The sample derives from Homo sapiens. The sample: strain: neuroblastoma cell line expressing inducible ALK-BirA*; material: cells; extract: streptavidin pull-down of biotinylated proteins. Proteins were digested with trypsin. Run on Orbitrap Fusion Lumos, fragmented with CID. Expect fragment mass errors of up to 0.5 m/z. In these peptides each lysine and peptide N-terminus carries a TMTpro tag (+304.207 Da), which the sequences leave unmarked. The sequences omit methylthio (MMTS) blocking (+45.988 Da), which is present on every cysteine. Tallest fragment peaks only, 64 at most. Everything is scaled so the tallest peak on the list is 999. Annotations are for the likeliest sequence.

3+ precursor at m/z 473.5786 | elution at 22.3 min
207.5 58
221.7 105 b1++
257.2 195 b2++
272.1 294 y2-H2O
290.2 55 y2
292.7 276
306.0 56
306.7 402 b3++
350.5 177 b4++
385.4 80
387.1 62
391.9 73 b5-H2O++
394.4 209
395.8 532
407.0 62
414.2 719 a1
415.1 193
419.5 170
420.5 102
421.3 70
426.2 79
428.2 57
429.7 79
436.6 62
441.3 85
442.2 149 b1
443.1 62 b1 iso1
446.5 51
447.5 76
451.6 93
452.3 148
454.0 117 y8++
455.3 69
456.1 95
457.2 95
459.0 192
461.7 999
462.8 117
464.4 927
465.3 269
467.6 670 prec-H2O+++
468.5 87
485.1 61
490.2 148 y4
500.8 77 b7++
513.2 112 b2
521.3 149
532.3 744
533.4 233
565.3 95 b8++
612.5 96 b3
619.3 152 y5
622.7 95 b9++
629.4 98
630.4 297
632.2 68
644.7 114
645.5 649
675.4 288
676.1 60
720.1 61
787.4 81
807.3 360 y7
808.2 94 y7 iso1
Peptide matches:
1) HAVSTEAEDR [0.99]
Mods: only the fixed ones
Theoretical neutral mass: 1417.7122 Da
Mass error: +1.2 ppm
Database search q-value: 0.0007
Source protein: Ankyrin-2 (ANK2, Q01484)
Position in protein: 2748-2757
Organism: Homo sapiens